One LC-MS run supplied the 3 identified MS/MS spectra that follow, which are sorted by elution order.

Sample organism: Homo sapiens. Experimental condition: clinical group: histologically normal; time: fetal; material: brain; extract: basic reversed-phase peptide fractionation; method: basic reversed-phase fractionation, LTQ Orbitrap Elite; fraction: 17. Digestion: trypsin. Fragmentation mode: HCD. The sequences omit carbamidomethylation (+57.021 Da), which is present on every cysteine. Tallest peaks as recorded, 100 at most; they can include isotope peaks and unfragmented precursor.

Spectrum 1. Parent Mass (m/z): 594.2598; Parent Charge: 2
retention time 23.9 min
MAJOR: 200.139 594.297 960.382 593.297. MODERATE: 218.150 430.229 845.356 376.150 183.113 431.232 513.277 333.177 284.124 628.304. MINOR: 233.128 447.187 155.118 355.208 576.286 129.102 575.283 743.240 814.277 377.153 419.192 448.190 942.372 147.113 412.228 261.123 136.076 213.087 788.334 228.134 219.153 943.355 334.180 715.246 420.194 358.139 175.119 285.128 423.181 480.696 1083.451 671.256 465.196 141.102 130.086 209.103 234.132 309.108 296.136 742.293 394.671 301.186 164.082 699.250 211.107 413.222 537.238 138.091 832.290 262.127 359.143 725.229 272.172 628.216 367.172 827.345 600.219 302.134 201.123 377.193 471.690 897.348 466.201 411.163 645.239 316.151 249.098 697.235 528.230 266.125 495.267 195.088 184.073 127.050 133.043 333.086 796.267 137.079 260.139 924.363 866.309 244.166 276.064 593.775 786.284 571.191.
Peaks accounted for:
y1 +K: 147.113
y2 +A: 218.150
y3 +H: 355.208
y4 +G: 412.228
y5 +T: 513.277
y6 +D: 628.304
y7 +C: 788.334
y7^2+: 394.671
y8 +G: 845.356
y8^2+: 423.181
y9 +N[Deamidated]: 960.382
y9^2+: 480.696
y10^2+ +L: 537.238
b2 +NL: 228.134
y1-H2O: 129.102
y1-NH3: 130.086
y2-NH3: 201.123
y5-H2O: 495.267
y8-H2O: 827.345
y9-H2O: 942.372
y9-NH3: 943.355
y9-H2O^2+: 471.690
y10-H2O^2+: 528.230
b2-NH3: 211.107
a2: 200.139
internal-GH: 195.088
internal-HA: 209.103
internal-GHA: 266.125
internal-CD: 276.064
internal-TGH: 296.136
internal-N[Deamidated]GC: 333.086
internal-TGHA: 367.172
internal-DTGH: 411.163
immonium C(cam): 133.043
y2 iso1: 219.153
Peptide candidates:
* NLN[Deamidated]GCDTGHAK [99%]
Bonds covered: 10 of 10 | Protein: ADP-ribose glycohydrolase MACROD2 (MACROD2, A1Z1Q3) | Species: Homo sapiens | Measured neutral mass: 1186.505 Da

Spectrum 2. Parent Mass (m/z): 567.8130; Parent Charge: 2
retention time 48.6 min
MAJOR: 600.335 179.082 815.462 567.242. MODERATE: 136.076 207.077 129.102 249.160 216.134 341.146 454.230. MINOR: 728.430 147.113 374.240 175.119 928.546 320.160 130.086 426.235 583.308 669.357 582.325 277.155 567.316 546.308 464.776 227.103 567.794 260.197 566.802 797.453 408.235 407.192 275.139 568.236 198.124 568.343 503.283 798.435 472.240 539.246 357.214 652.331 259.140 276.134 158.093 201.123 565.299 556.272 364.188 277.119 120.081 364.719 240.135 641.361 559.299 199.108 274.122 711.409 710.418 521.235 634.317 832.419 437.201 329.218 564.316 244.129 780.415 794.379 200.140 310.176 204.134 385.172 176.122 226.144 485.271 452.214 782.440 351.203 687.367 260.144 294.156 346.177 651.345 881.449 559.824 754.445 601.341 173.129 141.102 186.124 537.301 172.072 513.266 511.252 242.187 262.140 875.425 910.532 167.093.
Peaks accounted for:
y1 +K: 147.113
y2 +L: 260.197
y3 +N: 374.240
y4 +E: 503.283
y5 +P: 600.335
y6 +K: 728.430
y6^2+: 364.719
y7 +S: 815.462
y7^2+: 408.235
y8 +I: 928.546
y8^2+: 464.776
b1 +[Carbamyl]-Y: 207.077
b2 +I: 320.160
b3 +S: 407.192
b7: 875.425
y1-H2O: 129.102
y1-NH3: 130.086
y2-H2O: 242.187
y3-NH3: 357.214
y4-H2O: 485.271
y5-H2O: 582.325
y5-NH3: 583.308
y6-H2O: 710.418
y6-NH3: 711.409
y7-H2O: 797.453
y7-NH3: 798.435
y8-H2O: 910.532
b4-H2O^2+: 259.140
a1: 179.082
precursor-NH3^2+: 559.299
internal-IS-CO: 173.129
internal-SK-H2O: 198.124
internal-PE-CO: 199.108
internal-IS: 201.123
internal-SK: 216.134
internal-PE: 227.103
internal-ISK: 329.218
internal-PEN: 341.146
internal-PENL: 454.230
immonium Y: 136.076
y5 iso1: 601.341
Peptide candidates:
* [Carbamyl]-YISKPENLK [99%]
Bonds covered: 8 of 8 | Measured neutral mass: 1133.611 Da

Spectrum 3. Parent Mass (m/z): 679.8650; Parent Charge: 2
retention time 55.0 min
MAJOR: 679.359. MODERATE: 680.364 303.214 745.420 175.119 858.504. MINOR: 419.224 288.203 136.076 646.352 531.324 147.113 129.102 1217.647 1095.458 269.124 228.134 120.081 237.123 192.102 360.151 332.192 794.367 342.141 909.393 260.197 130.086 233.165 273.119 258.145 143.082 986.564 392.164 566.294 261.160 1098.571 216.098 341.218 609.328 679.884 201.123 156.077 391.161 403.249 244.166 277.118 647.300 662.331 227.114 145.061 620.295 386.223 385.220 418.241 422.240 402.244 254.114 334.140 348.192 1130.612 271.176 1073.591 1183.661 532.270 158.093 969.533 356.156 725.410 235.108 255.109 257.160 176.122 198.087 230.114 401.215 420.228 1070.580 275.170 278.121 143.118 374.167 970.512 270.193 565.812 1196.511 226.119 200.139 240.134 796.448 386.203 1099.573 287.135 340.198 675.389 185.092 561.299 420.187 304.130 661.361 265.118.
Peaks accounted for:
y1 +R: 175.119
y2 +K: 303.214
y3 +D: 418.241
y4 +I: 531.324
y5 +D: 646.352
y6 +V: 745.420
y7 +I: 858.504
y8 +Q: 986.564
y9 +S: 1073.591
y10 +G: 1130.612
y10^2+: 565.812
y11 +S: 1217.647
y11^2+: 609.328
y1-NH3: 158.093
y3-NH3: 401.215
y8-NH3: 969.533
a2: 201.123
a3: 258.145
internal-GSQ-H2O: 255.109
internal-GSQ: 273.119
internal-QIV: 341.218
internal-SGSQ: 360.151
internal-GSQI: 386.203
y1 iso1: 176.122
Peptide candidates:
* [Acetyl]-VSGSQIVDIDKR [99%]
Bonds covered: 11 of 11 | Protein: Gamma-aminobutyric acid receptor-associated protein-like 2 (GABARAPL2, P60520) | Species: Homo sapiens | Measured neutral mass: 1357.715 Da